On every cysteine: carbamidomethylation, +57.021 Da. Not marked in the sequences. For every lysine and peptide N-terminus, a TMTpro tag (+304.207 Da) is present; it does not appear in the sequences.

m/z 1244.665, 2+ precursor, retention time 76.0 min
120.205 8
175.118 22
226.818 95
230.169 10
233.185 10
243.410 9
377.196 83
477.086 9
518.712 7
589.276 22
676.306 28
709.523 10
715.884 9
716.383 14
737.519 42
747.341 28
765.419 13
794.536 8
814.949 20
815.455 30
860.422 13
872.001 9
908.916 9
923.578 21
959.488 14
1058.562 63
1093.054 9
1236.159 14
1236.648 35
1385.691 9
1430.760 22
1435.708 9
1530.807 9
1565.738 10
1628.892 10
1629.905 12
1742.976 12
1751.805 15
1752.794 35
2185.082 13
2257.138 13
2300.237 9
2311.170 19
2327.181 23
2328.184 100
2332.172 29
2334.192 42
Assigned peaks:
y1: 175.118
y3: 377.196
y5: 589.276
y6: 676.306
y7: 747.341
y8: 860.422
y9: 959.488
y10: 1058.562
y14: 1565.738
y16: 1751.805
b1: 737.519
b2: 794.536
b3: 923.578
b7: 1430.760
b8^2: 765.419
b9: 1628.892
b9^2: 814.949
a1: 709.523
b9^2 iso1: 815.455
b9 iso1: 1629.905
Interpretation: KGEMNFDVVIASPDAMR
Est. probability: 99%
Mods: only the fixed ones
Elemental formula: C96[13C]14H180N24[15N]4O32S2
Theoretical neutral mass: 2487.3111 Da
Share of listed intensity explained: 46%
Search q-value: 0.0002
Neutral mass: 2487.315 Da
Order not fixed by the main ion series: M4-D7, P13-D14, A15-M16

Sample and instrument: Enzyme used for proteolysis: trypsin. Spectra were acquired on Orbitrap Fusion Lumos.